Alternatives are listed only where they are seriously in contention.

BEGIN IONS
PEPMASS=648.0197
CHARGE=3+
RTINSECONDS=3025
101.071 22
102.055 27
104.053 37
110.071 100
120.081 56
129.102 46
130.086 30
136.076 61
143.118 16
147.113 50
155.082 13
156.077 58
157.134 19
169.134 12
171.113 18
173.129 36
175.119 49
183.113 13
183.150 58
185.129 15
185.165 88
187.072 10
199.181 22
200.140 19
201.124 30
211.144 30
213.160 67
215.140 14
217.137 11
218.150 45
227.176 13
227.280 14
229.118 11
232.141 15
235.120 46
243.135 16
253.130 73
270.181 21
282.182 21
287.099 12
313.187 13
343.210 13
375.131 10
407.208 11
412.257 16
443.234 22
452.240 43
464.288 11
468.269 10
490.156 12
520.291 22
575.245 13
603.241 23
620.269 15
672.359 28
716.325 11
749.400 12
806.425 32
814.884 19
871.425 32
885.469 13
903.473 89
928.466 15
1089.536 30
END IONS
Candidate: IGVIAAQSIGEPGTQLTMR (very strong, 99%)
Modifications: none; Chemical formula: C83H144N24O27S; Theoretical neutral mass: 1941.0353 Da; Matched intensity: 25%; Bond coverage: 9 of 18; Neutral mass: 1941.037 Da; Termini: one end was not made by the enzyme; Stretches of unproven order: I1-G2, I4-I9, G10-E11, T14-Q15, T17-M18
Identified fragments: y1 (175.119), y3 (407.208), y4 (520.291), y6 (749.400), y7 (806.425), y8 (903.473), y8^2+ (452.240), y10 (1089.536), b2 (171.113), b3 (270.181), y8-18 (885.469), y8-18^2+ (443.234), a2 (143.118), Imm-Q (101.071), Imm-E (102.055), Imm-M (104.053)

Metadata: The digestion used trypsin. The experiment used HCD for fragmentation.